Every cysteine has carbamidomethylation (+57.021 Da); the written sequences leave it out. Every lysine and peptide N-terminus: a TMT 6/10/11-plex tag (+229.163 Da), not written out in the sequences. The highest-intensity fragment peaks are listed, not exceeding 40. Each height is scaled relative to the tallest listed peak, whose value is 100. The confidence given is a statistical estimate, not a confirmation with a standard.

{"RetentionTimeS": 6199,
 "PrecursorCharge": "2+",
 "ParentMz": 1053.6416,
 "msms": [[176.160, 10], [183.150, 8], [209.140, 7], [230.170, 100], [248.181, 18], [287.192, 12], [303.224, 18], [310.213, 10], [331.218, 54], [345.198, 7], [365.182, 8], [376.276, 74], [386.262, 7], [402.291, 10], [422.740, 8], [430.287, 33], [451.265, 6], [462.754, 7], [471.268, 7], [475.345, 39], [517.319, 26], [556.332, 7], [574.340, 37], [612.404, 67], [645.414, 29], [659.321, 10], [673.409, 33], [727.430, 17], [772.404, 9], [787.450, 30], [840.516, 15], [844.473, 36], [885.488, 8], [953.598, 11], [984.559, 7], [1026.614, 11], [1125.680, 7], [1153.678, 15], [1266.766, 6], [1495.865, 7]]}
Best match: TVSGVNGPLVILDHVK (99%)
Mods: only the fixed ones; Chemical formula: C90[13C]8H166N22[15N]2O26; Backbone bonds with an ion: 13 of 15; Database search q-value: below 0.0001; From protein: V-type proton ATPase subunit B, brain isoform (Atp6v1b2, P62814); Position in protein: 49-64; Organism: Mus musculus; Order not shown by the fragments: P8-V10
Peak annotations: 230.17 [tag ion], 303.22 [a1], 310.21 [int(PLV)], 331.22 [b1], 376.28 [y1], 402.29 [a2], 430.29 [b2], 475.35 [y2], 517.32 [b3], 556.33 [b4-H2O], 574.34 [b4], 612.40 [y3], 645.41 [a5], 673.41 [b5], 727.43 [y4], 787.45 [b6], 840.52 [y5], 844.47 [b7], 953.60 [y6], 1125.68 [a10], 1153.68 [b10], 1266.77 [b11]

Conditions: Organism: Mus musculus. Sample conditions: material: spinal cord, Triton X-100 insoluble fraction; extract: 0.5% Triton X-100 insoluble fraction. The peptides come from proteins digested with trypsin. Instrument used: Orbitrap Fusion Lumos.